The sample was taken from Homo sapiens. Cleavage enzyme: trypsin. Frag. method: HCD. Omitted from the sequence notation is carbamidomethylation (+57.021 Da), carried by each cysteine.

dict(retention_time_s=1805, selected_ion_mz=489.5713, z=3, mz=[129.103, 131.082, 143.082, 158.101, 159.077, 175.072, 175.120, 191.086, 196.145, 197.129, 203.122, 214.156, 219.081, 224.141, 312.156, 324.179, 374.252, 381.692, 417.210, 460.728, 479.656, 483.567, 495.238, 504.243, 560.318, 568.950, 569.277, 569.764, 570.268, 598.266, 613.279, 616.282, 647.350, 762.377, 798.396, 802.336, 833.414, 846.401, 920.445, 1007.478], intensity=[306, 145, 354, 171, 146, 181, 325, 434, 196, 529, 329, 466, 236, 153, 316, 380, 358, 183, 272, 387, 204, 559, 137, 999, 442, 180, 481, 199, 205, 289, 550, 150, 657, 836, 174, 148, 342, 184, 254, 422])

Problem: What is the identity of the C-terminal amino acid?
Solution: Residue: arginine (R).

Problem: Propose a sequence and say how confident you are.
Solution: QLSMSSADSADAKR (99%)

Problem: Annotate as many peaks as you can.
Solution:
y1	175.120
y3	374.252
y5	560.318
y6	647.350
y6²⁺	324.179
y7	762.377
y7²⁺	381.692
y8	833.414
y8²⁺	417.210
y9	920.445
y9²⁺	460.728
y10	1007.478
y10²⁺	504.243
y11²⁺	569.764
y12²⁺	613.279
y10-H2O²⁺	495.238
b2-H2O	224.141
b3-NH3	312.156
b6-H2O	616.282
b8-H2O	802.336
a2	214.156
prec-H2O³⁺	483.567
internal SA-CO	131.082
internal SA	159.077
internal SS	175.072
internal SM-CO	191.086
internal SM	219.081
y11²⁺ isotope	570.268

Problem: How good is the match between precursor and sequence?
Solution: m/z calculated: 489.5683. Resulting error: +6.1 ppm.

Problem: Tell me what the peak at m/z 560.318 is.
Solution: The ion y5 gives the peak at m/z 560.318; it corresponds to the last 5 residues (ADAKR), charge 1+.

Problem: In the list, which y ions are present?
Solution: y1, y3, y5, y6, y7, y8, y9, y10, y11 and y12.

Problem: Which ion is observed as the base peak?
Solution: mz=504.243; ion=y10²⁺; description=the last 10 residues (SSADSADAKR), charge 2+